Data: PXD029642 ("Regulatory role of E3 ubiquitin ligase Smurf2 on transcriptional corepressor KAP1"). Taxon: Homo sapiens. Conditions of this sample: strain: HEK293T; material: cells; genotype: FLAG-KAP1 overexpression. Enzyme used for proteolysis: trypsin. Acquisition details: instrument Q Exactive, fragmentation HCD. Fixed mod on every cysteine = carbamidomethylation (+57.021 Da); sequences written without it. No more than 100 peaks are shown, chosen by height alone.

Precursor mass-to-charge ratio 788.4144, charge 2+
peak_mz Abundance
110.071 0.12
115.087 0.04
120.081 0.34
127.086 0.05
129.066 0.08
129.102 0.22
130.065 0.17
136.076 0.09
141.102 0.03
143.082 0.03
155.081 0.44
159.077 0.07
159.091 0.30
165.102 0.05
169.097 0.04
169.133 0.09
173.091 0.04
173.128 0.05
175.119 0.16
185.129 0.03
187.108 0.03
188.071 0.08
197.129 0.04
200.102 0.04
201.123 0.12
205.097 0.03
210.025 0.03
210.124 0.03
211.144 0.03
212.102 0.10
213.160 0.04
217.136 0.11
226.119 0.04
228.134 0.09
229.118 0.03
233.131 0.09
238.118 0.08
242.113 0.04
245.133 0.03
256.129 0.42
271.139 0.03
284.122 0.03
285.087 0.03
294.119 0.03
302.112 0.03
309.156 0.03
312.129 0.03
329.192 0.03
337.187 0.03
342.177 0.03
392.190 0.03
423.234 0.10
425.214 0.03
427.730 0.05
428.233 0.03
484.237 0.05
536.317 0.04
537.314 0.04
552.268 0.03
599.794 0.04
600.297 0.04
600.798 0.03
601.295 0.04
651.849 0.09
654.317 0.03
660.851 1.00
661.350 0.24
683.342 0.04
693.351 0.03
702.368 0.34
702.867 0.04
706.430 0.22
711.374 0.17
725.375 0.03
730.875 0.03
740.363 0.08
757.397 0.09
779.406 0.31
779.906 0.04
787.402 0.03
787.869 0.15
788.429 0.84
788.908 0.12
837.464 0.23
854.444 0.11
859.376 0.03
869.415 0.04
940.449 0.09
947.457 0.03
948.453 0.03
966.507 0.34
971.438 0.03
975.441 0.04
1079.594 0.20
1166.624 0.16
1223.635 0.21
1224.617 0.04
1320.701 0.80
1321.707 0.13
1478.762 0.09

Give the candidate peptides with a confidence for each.
PGTPGSLEMGLLTFR
Reliability: very high

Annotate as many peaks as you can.
175.12,y1
423.23,y3
536.32,y4
706.43,y6
837.46,y7
966.51,y8
1079.59,y9
1166.62,y10
1223.64,y11
1320.70,y12
660.85,y12 2+
711.37,y13 2+
1478.76,y14
155.08,b2
256.13,b3
651.85,y12-H2O 2+
702.37,y13-H2O 2+
730.88,y14-H2O 2+
238.12,b3-H2O
392.19,b5-H2O
127.09,a2
228.13,a3
779.41,parent-H2O 2+
159.08,internal GT
173.13,internal SL-CO
201.12,internal SL
242.11,internal PGS
484.24,internal PGSLE
120.08,F immonium
661.35,y12 2+ isotope
702.87,y13-H2O 2+ isotope
779.91,parent-H2O 2+ isotope
1321.71,y12 isotope

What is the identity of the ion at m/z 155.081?
Peak m/z 155.081 -> b2: the first 2 residues (PG), charge 1+.

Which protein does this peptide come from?
Zinc finger protein 91 (ZNF91, Q05481), residues 2 to 16.